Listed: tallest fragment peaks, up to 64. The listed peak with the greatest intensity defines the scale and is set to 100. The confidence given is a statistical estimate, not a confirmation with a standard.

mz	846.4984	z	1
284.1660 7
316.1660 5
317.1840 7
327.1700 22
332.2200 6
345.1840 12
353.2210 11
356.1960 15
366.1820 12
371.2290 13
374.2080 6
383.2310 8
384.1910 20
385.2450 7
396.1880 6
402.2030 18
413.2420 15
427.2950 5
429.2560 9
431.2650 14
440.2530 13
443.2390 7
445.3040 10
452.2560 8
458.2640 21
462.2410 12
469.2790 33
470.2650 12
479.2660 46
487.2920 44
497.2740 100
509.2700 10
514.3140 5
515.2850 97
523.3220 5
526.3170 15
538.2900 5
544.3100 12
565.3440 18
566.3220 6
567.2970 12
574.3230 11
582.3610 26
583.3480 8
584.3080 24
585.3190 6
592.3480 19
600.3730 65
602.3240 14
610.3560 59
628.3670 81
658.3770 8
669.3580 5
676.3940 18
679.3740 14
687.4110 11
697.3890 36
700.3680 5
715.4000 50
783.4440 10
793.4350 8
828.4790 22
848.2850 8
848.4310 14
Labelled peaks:
y3 332.22
internal LSGS 345.18
internal GSIL 371.23
a5 374.21
b5-18 384.19
b5 402.20
y4-18 427.30
y4 445.30
a6 487.29
b6-18 497.27
b6 515.29
a7 600.37
b7-18 610.36
b7 628.37
y7-18 658.38
y7 676.39
a8 687.41
b8-18 697.39
b8 715.40
prec-18 828.48
Rank 1: GLSGSILSI, likely; or KSGELISL, unlikely

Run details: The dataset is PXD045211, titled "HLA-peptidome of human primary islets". Organism(s): Homo sapiens. Protease digestion: not performed. These spectra were measured on timsTOF SCP.